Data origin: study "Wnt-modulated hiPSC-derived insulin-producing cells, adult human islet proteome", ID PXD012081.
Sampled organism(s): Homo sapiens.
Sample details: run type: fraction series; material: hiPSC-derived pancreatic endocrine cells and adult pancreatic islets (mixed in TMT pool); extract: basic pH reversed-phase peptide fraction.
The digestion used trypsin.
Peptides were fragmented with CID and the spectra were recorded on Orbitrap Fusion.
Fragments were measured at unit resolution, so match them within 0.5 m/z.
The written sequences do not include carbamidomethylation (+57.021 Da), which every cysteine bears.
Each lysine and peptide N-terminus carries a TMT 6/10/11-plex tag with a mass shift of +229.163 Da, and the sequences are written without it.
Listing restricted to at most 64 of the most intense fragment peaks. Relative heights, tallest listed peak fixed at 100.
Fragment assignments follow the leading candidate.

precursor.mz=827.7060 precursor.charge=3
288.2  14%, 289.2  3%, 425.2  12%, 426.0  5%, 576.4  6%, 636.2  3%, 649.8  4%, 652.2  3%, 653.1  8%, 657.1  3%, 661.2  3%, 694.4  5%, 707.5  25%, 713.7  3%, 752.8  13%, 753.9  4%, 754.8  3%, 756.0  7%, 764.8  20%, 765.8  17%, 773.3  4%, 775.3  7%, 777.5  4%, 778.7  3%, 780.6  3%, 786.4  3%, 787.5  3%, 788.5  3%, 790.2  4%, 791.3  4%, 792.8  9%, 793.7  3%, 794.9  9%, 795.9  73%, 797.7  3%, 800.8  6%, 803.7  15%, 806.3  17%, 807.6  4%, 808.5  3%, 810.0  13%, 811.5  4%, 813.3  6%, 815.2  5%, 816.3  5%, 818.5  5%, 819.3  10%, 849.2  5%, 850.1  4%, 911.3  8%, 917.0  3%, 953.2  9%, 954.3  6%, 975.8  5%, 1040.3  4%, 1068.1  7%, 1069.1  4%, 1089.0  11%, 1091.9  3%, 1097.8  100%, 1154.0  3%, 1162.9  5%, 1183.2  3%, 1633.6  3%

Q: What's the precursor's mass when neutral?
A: Take the m/z, subtract 1.00728, multiply what remains by 3, and you get 2480.096 Da.

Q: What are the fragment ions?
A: 1097.8 = b17++, 707.5 = b11++, 764.8 = b12++, 288.2 = y2, 425.2 = b6++, 953.2 = y7, 911.3 = b14++, 1068.1 = y8, 954.3 = y7 M+1, 576.4 = b9++, 849.2 = b6, 773.3 = y6-NH3, 649.8 = b10++, 790.2 = y6, 1069.1 = y8 M+1, 850.1 = b6 M+1, 1154.0 = b18++, 661.2 = y5, 1183.2 = y9

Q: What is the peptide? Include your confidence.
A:
1. FRGSGDTSNFDDYEEEDIR (0.99)

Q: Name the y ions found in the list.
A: y2, y5, y6, y7, y8 and y9.